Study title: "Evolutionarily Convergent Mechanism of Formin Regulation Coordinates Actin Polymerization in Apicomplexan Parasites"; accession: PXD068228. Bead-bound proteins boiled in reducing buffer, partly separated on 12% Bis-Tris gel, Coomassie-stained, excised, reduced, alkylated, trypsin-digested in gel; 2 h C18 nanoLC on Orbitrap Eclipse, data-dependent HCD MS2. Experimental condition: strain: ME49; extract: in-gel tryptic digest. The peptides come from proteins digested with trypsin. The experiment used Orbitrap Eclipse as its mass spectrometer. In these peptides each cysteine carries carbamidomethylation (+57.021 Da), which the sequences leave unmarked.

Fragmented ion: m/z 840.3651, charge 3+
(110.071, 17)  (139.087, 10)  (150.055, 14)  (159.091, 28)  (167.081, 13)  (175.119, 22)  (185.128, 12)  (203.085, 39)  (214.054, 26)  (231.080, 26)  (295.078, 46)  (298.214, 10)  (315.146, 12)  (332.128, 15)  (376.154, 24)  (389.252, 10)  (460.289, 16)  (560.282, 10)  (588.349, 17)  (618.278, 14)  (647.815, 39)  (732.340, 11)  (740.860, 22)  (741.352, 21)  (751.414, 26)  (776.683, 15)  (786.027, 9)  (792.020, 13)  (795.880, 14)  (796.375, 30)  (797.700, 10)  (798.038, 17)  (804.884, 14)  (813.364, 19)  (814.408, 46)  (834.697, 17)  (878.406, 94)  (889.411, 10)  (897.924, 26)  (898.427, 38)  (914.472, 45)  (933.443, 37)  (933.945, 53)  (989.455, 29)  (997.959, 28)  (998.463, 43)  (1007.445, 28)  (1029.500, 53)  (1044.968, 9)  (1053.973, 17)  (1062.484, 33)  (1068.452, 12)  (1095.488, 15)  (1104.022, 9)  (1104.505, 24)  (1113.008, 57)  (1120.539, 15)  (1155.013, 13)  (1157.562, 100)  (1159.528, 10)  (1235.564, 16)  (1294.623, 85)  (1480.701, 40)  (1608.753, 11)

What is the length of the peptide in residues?
Peptide length = 19 residues.

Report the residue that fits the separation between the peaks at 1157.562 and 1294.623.
Peak-to-peak difference 137.061; matches histidine (H), residue mass 137.059.

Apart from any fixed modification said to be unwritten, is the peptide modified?
Affirmative: oxidation on M1 and oxidation on M2.

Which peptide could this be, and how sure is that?
M(ox)M(ox)TEEAWQWHQDYYQATIR
Conf.: firm, 99%
Alternative assignments: none

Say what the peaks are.
110.071: imm. H
159.091: imm. W
175.119: y_1
231.080: b_2-64
295.078: b_2
315.146: internal WQ
332.128: b_3-64
389.252: y_3
460.289: y_4
588.349: y_5
647.815: y_10^2
732.340: y_11-17^2
740.860: y_11^2
751.414: y_6
795.880: y_12-18^2
796.375: y_12-17^2
804.884: y_12^2
834.697: precursor-17^3
889.411: y_13-17^2
897.924: y_13^2
898.427: y_13^2+i
914.472: y_7
933.443: y_14^2
933.945: y_14^2+i
989.455: y_15-17^2
997.959: y_15^2
998.463: y_15^2+i
1029.500: y_8
1053.973: y_16-17^2
1062.484: y_16^2
1104.505: y_17-17^2
1113.008: y_17^2
1157.562: y_9
1294.623: y_10
1480.701: y_11
1608.753: y_12
Another precursor seems to contribute: AILM(ox)DLEPGTM(ox)DSVR [z=2] - b_2 185.128, b_3 298.214, y_8 878.406, y_9 1007.445, y_10 1120.539, y_11 1235.564